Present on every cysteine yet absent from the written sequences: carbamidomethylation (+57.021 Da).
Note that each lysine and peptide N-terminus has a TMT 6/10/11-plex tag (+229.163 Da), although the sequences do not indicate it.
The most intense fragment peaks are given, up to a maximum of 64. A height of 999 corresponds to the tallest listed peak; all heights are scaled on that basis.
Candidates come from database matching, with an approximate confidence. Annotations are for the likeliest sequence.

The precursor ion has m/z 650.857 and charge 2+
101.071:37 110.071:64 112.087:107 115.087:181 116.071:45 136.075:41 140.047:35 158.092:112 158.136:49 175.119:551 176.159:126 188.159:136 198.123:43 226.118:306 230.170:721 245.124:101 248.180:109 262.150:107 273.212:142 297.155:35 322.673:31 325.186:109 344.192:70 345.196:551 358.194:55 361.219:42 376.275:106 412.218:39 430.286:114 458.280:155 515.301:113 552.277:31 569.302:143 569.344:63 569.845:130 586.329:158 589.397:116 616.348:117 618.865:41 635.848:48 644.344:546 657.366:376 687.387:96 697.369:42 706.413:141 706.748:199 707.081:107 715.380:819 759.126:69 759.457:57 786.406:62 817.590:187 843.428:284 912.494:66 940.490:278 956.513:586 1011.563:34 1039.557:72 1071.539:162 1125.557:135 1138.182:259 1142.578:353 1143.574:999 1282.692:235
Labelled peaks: y1 at 175.119; y2 at 262.150; y3 at 361.219; y5 at 586.329; y6 at 657.366; y7 at 786.406; y8 at 843.428; y9 at 956.513; b1 at 345.196; b2 at 458.280; b3 at 515.301; b4 at 644.344; b5 at 715.380; b7 at 940.490; b8 at 1039.557; y1-NH3 at 158.092; y2-NH3 at 245.124; y3-NH3 at 344.192; y5-NH3 at 569.302; b5-H2O at 697.369; a2 at 430.286; a4 at 616.348; a5 at 687.387; a7 at 912.494; a8 at 1011.563; internal PQ-CO at 198.123; internal PQ at 226.118; internal APQ at 297.155; internal PQV at 325.186; internal PQVS at 412.218; immonium Q at 101.071; immonium R-NH3 at 112.087; tag ion at 230.170
Peptide: DLGEAPQVSR, probability 0.99
Modifications: only the fixed ones; Formula: C52[13C]4H94N15[15N]O19; Matched intensity: 61%; Backbone bonds with an ion: 8 of 9; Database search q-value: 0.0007; Species: Nematostella vectensis; Residues the ladder does not order: P6-Q7

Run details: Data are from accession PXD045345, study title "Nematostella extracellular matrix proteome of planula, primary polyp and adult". Species: Nematostella vectensis. The sample: material: decellularized mesoglea (extracellular matrix). Digestion protease: trypsin. Instrument: Q Exactive.